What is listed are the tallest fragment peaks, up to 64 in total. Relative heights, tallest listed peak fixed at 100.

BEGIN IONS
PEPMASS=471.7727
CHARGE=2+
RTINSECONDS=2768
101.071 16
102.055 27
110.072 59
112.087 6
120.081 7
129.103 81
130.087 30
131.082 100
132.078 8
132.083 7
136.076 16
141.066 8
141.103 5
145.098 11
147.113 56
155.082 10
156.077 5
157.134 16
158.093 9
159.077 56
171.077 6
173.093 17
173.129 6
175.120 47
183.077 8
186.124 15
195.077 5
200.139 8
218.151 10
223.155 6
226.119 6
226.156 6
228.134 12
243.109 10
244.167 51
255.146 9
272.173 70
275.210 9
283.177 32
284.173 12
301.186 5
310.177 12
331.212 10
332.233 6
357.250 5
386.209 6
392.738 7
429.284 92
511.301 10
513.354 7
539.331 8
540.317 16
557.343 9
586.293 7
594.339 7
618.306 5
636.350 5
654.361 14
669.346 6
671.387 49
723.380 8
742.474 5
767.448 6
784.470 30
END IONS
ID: SALNQPGKK, probability 99%
Elemental formula: C40H71N13O13; Calculated mass: 941.5294 Da; Error: +1.5 ppm; Intensity explained: 61%; Backbone bonds with an ion: 7 of 8; Neutral mass: 941.531 Da; Peptide ends: one end was not made by the enzyme; Order not fixed by the main ion series: S1-A2
Ion assignments:
101.071 immonium Q
129.103 y1-H2O+
130.087 y1-NH3+
131.082 a2+
132.083 a2+ M+1
141.066 b2-H2O+
147.113 y1+
155.082 int PG
159.077 b2+
186.124 int GK
200.139 int LN-CO
226.119 int QP
228.134 int LN
243.109 int NQ
244.167 a3+
275.210 y2+
283.177 int PGK
332.233 y3+
386.209 b4+
392.738 y7++
429.284 y4+
540.317 y5-NH3+
557.343 y5+
654.361 y6-NH3+
671.387 y6+
767.448 y7-NH3+
784.470 y7+

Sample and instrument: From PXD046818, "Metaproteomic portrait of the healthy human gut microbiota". Conditions of this sample: organism: human gut metagenome; material: feces; clinical group: healthy. Protein cleavage by trypsin. Instrument = orbitrap; fragmentation = HCD.